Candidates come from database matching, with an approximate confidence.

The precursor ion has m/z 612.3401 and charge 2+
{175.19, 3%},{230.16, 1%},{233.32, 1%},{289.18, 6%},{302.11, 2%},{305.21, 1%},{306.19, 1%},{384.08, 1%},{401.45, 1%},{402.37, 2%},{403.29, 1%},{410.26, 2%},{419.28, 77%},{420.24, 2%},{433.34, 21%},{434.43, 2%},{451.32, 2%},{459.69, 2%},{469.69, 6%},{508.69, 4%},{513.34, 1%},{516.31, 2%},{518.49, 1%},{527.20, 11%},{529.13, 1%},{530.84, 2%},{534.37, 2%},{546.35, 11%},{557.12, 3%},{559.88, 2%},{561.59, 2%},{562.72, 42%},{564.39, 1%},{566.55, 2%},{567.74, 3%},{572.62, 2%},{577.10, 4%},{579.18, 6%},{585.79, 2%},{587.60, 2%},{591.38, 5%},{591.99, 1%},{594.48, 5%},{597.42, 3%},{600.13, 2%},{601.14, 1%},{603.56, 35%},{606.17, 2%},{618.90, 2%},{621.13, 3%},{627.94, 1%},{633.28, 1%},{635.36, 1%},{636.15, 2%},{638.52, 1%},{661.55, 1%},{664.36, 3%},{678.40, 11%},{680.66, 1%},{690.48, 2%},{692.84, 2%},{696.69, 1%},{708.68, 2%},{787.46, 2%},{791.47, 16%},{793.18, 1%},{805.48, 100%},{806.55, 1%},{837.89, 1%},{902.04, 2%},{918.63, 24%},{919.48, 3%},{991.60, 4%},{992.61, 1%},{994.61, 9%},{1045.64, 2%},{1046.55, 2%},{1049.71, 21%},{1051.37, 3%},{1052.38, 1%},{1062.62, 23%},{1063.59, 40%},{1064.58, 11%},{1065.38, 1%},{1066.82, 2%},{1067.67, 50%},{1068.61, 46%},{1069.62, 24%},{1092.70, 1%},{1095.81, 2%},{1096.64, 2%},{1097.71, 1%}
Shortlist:
1. [+304.2071]-QLGSDIMR (0.99)
Formula: C45[13C]7H91N13[15N]2O16S | Calculated mass: 1222.6664 Da | Cleavages seen: 5 of 7 | Organism: Streptomyces venezuelae | Neutral mass: 1222.666 Da
Peaks accounted for: b5 at 805.48 | y3 at 419.28 | prec-H2O^2 at 603.56 | b6 at 918.63 | b7 at 1049.71 | b1 at 433.34 | y7 at 791.47 | y6 at 678.40 | b2 at 546.35 | y2-NH3 at 289.18 | y1 at 175.19 | b6 M+1 at 919.48 | y3 M+1 at 420.24 | y3-NH3 at 402.37 | y4-H2O at 516.31 | b1 M+1 at 434.43 | b5 M+1 at 806.55

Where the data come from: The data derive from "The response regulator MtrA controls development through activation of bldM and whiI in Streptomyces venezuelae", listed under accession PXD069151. Species of origin: Streptomyces venezuelae. Sample details: strain: NRRL B-65442; material: mycelium from agar colonies; time: 5 days; mixed channels: wild type and mtrA deletion, each on MYM agar and R2YE agar; genome: NZ_CP018074.1. Proteolysis: trypsin. Tandem mass spectra were obtained on Orbitrap Eclipse by means of CID fragmentation. Low-resolution MS/MS; allow 0.5 m/z on fragment masses.